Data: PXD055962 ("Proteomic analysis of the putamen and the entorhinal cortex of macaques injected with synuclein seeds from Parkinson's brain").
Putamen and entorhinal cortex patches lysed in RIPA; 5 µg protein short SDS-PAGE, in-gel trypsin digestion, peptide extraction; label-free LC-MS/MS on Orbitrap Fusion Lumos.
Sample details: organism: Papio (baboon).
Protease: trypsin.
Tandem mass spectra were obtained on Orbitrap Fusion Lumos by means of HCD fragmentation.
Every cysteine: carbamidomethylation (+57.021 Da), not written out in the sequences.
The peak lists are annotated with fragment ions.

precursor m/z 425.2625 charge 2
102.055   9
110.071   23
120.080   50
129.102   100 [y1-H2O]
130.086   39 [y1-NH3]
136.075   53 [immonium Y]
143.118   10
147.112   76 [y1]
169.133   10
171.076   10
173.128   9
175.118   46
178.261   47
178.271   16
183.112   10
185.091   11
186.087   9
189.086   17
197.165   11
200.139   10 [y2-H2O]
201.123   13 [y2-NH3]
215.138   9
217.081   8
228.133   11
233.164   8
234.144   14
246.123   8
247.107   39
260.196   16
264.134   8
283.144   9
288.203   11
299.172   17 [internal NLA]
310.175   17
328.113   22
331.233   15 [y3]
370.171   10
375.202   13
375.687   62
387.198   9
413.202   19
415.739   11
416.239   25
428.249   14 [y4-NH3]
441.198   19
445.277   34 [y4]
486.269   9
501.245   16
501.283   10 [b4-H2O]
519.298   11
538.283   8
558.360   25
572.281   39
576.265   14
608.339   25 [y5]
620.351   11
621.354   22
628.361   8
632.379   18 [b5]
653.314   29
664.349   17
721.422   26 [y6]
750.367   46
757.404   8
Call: KLYNLAK
Confidence: near certain, 99%
Other contenders: nothing close
Modified residues: none; Elemental formula: C40H68N10O10; Theoretical neutral mass: 848.5120 Da; Intensity explained: 33%; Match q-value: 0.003; Precursor neutral mass: 848.510 Da; Residues whose order the peaks leave open: none